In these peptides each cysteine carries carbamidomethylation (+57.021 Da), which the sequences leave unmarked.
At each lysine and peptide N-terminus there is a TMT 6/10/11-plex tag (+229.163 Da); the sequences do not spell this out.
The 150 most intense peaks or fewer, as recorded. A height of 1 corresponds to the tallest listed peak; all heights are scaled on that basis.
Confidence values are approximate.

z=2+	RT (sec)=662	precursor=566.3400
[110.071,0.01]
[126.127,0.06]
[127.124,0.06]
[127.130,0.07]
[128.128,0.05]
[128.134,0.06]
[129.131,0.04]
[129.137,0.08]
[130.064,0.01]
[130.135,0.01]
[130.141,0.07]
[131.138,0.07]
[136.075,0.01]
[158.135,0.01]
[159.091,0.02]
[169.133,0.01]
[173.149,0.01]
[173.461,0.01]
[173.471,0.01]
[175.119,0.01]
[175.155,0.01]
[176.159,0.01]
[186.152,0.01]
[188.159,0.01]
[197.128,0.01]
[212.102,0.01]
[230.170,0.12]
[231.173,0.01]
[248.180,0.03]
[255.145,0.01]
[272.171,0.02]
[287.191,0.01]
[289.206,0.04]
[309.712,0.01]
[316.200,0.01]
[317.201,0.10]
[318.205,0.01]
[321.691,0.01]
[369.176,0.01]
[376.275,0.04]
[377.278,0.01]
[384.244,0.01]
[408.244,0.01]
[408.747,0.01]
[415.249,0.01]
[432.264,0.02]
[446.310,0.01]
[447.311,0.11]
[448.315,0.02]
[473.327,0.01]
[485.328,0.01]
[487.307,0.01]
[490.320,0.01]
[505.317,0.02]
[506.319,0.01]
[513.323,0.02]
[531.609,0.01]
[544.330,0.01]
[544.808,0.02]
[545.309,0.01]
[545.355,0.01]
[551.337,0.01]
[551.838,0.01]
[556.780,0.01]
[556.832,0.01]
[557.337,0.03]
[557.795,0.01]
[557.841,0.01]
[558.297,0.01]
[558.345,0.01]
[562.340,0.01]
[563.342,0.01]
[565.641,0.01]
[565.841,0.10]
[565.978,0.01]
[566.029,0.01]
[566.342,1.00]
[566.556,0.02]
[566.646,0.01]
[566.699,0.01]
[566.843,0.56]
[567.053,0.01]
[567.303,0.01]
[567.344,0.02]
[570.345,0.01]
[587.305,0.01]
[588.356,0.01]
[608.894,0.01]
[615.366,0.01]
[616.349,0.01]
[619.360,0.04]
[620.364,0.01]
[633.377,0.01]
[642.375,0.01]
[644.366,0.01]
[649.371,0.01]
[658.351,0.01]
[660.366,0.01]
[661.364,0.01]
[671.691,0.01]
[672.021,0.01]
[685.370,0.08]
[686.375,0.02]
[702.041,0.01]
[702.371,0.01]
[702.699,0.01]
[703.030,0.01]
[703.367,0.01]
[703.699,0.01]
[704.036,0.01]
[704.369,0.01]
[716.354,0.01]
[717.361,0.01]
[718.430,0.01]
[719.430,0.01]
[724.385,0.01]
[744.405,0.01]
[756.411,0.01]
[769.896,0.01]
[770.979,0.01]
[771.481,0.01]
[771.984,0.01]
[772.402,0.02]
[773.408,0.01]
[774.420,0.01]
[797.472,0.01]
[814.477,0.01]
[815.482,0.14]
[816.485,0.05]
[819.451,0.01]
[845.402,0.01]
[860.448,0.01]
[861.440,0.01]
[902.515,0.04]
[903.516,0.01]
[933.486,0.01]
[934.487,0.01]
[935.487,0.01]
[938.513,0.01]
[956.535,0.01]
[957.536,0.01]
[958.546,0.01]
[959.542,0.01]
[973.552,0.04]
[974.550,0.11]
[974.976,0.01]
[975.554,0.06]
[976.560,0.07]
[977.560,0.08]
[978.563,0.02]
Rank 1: SPVGDAK (0.99)
Molecular formula: C44[13C]8H88N10[15N]2O15
Error: -4.1 ppm
Bonds covered: 6 of 6
From protein: Probable Xaa-Pro aminopeptidase P (CTHT_0022480, G0S4E0)
Residues: 407-413
Species: Chaetomium thermophilum
Measured neutral mass: 1130.665 Da
Residues the ladder does not order: none
Annotation:
566.342 precursor^2
815.482 y6
230.170 tag ion
447.311 y2
317.201 b1
685.370 b5
129.137 reporter
130.141 reporter
127.130 reporter
131.138 reporter
126.127 reporter
127.124 reporter
128.134 reporter
816.485 y6 iso1
128.128 reporter
619.360 y4
376.275 y1
129.131 reporter
289.206 a1
557.337 precursor-H2O^2
686.375 b5 iso1
448.315 y2 iso1
513.323 b3
562.340 y3
718.430 y5
557.841 precursor-H2O^2 iso1
408.244 y6^2
318.205 b1 iso1
570.345 b4
620.364 y4 iso1
485.328 a3
756.411 b6
169.133 internal PV-CO
231.173 tag ion iso1
130.135 reporter
797.472 y6-H2O
197.128 internal PV
377.278 y1 iso1
719.430 y5 iso1
408.747 y6^2 iso1
369.176 internal PVGD
558.345 precursor-H2O^2 iso2
563.342 y3 iso1
544.330 y3-H2O

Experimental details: Sampled organism(s): Thermochaetoides thermophila. Sample conditions: strain: CGMCC 3.17990; material: mycelium; medium: CCM medium; time: 3 days growth; temperature: 30, 50 and 55 °C mixed in one TMT set; fraction: 17. Proteolysis: trypsin. The peptide ions were fragmented by HCD; the mass spectrometer was Q Exactive Plus.